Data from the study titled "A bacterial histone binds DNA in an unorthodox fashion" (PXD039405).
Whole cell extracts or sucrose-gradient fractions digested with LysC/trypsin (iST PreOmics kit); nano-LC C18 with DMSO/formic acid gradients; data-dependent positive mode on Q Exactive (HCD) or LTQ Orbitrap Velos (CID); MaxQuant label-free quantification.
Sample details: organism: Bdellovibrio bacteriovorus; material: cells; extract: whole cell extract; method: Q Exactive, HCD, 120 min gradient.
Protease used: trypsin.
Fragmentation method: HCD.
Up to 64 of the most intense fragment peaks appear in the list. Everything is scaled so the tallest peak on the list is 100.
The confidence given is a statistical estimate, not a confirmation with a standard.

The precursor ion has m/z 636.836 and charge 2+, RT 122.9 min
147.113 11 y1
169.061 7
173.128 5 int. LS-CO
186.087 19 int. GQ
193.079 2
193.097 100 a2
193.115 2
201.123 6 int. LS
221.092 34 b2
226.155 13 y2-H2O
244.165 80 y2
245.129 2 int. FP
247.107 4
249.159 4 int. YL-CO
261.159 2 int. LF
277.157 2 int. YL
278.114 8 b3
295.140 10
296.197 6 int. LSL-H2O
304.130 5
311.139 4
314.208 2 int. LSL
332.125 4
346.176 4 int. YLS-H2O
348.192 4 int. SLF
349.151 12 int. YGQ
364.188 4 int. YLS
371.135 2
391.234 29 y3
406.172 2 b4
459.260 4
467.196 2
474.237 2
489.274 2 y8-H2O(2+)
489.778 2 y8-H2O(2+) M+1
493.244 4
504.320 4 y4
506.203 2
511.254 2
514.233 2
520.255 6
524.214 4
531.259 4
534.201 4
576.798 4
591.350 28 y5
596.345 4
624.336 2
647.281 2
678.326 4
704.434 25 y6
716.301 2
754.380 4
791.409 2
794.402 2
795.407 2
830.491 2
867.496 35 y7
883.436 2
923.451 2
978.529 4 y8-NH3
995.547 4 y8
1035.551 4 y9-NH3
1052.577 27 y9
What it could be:
#1 GYGQYLSLFPK: high
PTMs: none; Calculated monoisotopic mass: 1271.6550 Da; Measured neutral mass: 1271.657 Da; Residues the ladder does not order: G1-Y2